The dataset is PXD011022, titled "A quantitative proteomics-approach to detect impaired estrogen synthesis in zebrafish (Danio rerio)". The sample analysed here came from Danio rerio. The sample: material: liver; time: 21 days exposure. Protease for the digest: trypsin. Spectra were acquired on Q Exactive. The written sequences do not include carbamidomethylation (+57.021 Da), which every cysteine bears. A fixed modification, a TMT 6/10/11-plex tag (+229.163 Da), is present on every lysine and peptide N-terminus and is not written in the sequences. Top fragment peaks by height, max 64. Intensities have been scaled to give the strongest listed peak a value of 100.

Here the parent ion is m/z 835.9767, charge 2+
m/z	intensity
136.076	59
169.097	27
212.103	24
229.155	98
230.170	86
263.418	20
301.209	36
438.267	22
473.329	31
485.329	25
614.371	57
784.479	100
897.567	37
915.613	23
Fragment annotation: 229.155 = y2 +PL, 301.209 = b1 +A, 485.329 = b3 +IA, 614.371 = b4 +E, 784.479 = b6 +LG, 897.567 = b7 +I, 169.097 = int. PA, 136.076 = imm. Y, 230.170 = tag ion
Hits: {"AIAELGIYPAVDPL": "good, 90%"}
Modified residues: only the fixed ones
Calculated monoisotopic mass: 1669.9494 Da
Error: -6.3 ppm
Backbone bonds with an ion: 6 of 13
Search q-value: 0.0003
Measured neutral mass: 1669.939 Da